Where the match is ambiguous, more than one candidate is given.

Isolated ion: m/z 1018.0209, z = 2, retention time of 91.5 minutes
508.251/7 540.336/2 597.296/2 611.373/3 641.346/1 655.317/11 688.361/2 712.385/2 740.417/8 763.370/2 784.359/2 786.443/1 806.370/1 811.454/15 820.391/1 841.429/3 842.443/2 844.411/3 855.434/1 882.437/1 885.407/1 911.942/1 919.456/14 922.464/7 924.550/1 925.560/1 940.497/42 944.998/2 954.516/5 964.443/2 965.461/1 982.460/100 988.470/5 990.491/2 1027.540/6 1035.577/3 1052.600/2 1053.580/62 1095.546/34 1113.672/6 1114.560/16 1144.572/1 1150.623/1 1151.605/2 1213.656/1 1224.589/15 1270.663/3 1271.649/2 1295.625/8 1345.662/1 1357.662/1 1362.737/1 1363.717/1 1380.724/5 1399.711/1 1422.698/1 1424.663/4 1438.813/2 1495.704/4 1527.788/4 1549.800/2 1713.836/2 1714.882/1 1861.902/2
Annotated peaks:
  982.460 y8
  1053.580 b10
  940.497 b9
  1095.546 y9
  1224.589 y10
  811.454 b8
  655.317 y5
  1295.625 y11
  740.417 b7
  508.251 y4
  1380.724 b13
  1527.788 b14
  1424.663 y12
  1495.704 y13
  611.373 b6
  1035.577 b10-H2O
  964.443 y8-H2O
  784.359 y6
  540.336 b5
  1713.836 b16
  885.407 y7
  911.942 y16++
  1150.623 b11
Likeliest peptide: LVVQ[Deamidated]VAEAELPTEFGEFR (95%)
Modifications: deamidation on Q4
Molecular formula: C93H143N21O30
Monoisotopic mass: 2034.0310 Da
Error: -1.8 ppm
Explained intensity: 75%
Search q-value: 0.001
Measured neutral mass: 2034.027 Da
Residues whose order the peaks leave open: L1-V2, V3-V5, G15-E16, F17-R18

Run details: The digestion used trypsin. Measured on LTQ Orbitrap Velos (CID).